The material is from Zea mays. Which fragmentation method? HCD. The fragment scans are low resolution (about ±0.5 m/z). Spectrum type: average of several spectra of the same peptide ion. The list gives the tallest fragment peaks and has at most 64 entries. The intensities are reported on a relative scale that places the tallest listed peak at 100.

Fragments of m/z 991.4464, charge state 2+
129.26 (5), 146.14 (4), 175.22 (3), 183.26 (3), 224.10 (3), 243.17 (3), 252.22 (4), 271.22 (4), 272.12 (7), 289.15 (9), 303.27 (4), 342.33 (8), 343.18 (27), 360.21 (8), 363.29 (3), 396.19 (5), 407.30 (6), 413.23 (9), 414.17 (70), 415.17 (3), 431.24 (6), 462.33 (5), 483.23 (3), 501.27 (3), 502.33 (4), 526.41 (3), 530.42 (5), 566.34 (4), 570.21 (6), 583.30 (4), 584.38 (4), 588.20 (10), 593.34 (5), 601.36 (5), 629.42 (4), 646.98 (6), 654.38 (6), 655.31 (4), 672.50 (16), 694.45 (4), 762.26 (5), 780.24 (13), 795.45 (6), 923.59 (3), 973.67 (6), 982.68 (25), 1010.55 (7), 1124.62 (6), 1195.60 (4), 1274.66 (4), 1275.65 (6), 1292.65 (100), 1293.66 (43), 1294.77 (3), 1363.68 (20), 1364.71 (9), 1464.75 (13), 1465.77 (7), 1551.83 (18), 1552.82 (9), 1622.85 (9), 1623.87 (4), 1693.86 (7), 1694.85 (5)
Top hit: QC(+57.02)AASTAPANSQTTWTMR
P(correct): 99%
Not ruled out: none found
Chemical formula: C80H128N26O29S2
Calculated monoisotopic mass: 1980.8782 Da
Explained intensity: 80%
Order not shown by the fragments: Q1-C2, T16-M17
Peak labels: 175.22 y1 | 271.22 b2-H2O | 272.12 b2-NH3 | 289.15 b2 | 342.33 b3-H2O | 343.18 b3-NH3 | 360.21 b3 | 407.30 y3 | 413.23 b4-H2O | 414.17 b4-NH3 | 415.17 b4-NH3 iso1 | 431.24 b4 | 501.27 b5-NH3 | 593.34 y4 | 601.36 b6-H2O | 646.98 y11^2 | 672.50 b7-H2O | 694.45 y5 | 795.45 y6 | 923.59 y7 | 982.68 p-H2O^2 | 1010.55 y8 | 1124.62 y9 | 1195.60 y10 | 1274.66 y11-H2O | 1275.65 y11-NH3 | 1292.65 y11 | 1293.66 y11 iso1 | 1363.68 y12 | 1364.71 y12 iso1 | 1464.75 y13 | 1465.77 y13 iso1 | 1551.83 y14 | 1552.82 y14 iso1 | 1622.85 y15 | 1623.87 y15 iso1 | 1693.86 y16 | 1694.85 y16 iso1